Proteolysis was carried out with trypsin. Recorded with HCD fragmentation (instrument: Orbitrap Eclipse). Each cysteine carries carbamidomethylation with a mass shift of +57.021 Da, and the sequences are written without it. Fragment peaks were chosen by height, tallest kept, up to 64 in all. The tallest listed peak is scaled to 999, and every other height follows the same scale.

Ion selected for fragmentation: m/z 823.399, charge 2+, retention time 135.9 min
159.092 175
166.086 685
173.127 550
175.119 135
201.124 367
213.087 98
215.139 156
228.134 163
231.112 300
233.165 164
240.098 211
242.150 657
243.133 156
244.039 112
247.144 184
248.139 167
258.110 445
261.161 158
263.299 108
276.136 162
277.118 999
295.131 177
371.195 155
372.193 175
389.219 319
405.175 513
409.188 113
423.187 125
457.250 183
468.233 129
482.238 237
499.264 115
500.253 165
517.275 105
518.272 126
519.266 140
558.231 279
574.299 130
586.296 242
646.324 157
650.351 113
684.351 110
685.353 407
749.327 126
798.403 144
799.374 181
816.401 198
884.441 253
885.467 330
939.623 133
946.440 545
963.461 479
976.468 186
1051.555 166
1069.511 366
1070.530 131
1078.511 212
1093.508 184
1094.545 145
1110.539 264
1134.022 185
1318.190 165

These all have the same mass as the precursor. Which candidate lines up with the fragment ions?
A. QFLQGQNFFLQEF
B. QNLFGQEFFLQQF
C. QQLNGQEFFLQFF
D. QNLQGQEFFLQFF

Result: A, QFLQGQNFFLQEF.

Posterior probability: 99%
Identified fragments: 277.118 -> y2-H2O | 166.086 -> y1 | 242.150 -> internal LQ | 946.440 -> b8-NH3 | 405.175 -> y3-H2O | 963.461 -> b8 | 258.110 -> internal QE | 389.219 -> b3 | 1110.539 -> b9 | 240.098 -> internal QE-H2O | 816.401 -> b7 | 1093.508 -> b9-NH3 | 799.374 -> b7-NH3 | 295.131 -> y2 | 372.193 -> b3-NH3 | 248.139 -> a2 | 500.253 -> b4-NH3 | 233.165 -> internal FL-CO | 276.136 -> b2 | 261.161 -> internal FL | 371.195 -> internal LQE | 798.403 -> b7-H2O | 574.299 -> b5 | 423.187 -> y3 | 499.264 -> b4-H2O | 409.188 -> internal NFF | 684.351 -> b6-H2O | 517.275 -> b4